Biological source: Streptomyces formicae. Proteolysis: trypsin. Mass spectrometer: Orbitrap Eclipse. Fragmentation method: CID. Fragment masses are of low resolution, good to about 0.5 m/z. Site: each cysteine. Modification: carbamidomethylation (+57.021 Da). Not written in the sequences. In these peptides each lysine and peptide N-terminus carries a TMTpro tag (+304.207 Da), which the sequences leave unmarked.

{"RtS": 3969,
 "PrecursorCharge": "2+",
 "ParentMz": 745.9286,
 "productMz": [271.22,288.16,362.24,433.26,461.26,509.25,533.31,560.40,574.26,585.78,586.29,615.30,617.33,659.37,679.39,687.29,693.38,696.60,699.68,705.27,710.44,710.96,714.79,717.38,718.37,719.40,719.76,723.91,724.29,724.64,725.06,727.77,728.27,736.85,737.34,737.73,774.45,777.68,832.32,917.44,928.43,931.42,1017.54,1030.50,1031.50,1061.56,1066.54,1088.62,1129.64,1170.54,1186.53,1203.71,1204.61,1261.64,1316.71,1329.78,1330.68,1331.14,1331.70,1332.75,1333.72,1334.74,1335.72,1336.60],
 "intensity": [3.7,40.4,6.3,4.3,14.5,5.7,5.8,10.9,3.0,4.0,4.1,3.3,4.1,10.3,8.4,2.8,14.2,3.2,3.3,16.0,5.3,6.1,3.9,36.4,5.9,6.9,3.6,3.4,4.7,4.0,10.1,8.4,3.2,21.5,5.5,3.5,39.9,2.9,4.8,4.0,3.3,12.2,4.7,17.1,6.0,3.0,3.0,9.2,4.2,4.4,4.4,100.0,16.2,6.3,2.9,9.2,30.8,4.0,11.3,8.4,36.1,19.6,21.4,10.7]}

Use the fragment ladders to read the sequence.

The precursor m/z of 745.9286 at charge 2+ translates to a neutral mass of 1489.843 Da.

The y series goes from the C-terminus, and its starting value is water plus a proton (19.018):
y2 288.16: +269.14 = a gap that fits L/I + R (order open)
y 717.38: +429.22 = a gap that this step does not resolve
y 832.32: +114.94 = D
y 931.42: +99.10 = V
y 1030.50: +99.08 = V
y 1129.64: +99.14 = V
MH+ exceeds the last y ion by 361.21, corresponding to G with the terminal +304.21

Start at 1.007 (a proton) and follow the b series from the N-terminus:
b1 362.24: +361.23 = G with the terminal +304.21
b2 461.26: +99.02 = V
b3 560.40: +99.14 = V
b4 659.37: +98.97 = V
b5 774.45: +115.08 = D
b 1017.54: +243.09 = a gap that fits D + Q, or E + N, or G + W, or R + S (order open)
b 1088.62: +71.08 = A
b 1203.71: +115.09 = D
b 1316.71: +113.00 = L/I
How far from the last b ion to MH+ minus water? 156.13 = R

These steps get as far as GVVVD<243.09>ADLR, leaving the gaps open. L = Leu or Ile.

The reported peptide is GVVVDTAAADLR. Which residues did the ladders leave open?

- TAA: calculated 243.122, observed 243.09
Its calculated mass is 1489.842 Da, and the precursor gives 1489.843.

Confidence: 0.99
Peak identities: 271.22 [y(2)-NH3], 288.16 [y(2)], 362.24 [b(1)], 433.26 [a(2)], 461.26 [b(2)], 560.40 [b(3)], 659.37 [b(4)], 717.38 [y(7)], 718.37 [y(7) isotope], 736.85 [precursor-H2O(2+)], 774.45 [b(5)], 832.32 [y(8)], 928.43 [b(7)-H2O], 931.42 [y(9)], 1017.54 [b(8)], 1030.50 [y(10)], 1031.50 [y(10) isotope], 1088.62 [b(9)], 1129.64 [y(11)], 1203.71 [b(10)], 1204.61 [b(10) isotope], 1316.71 [b(11)]